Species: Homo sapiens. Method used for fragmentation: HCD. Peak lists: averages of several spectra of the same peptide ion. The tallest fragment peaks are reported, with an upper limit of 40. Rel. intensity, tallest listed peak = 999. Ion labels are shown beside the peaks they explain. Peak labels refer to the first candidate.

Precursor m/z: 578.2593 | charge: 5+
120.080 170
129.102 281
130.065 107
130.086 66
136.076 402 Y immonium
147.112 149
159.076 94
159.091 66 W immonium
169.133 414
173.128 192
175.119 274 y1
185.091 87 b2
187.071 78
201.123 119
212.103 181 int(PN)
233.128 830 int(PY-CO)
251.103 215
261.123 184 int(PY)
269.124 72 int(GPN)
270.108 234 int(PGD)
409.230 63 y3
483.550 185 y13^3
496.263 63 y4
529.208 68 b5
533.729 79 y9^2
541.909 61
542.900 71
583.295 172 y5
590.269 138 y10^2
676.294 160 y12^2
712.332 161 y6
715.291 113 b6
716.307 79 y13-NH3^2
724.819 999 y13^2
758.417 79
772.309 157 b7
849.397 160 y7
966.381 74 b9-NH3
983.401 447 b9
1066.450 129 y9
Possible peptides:
- SPSPC[Carbamidomethyl]WGPNPVPYPGDLGC[Carbamidomethyl]HESSPHR: 99%
PTMs: carbamidomethylation on C5 and carbamidomethylation on C19 | Formula: C125H179N37O39S2 | Calculated monoisotopic mass: 2886.2602 Da | Share of listed intensity explained: 73% | Protein: Keratinocyte proline-rich protein (KPRP, Q5T749) | Residues: 497-522 | Protein's organism: Homo sapiens | Order not fixed by the main ion series: S1-P2, S3-C5, P8-N9, P10-Y13, G15-D16, G18-C19, P24-H25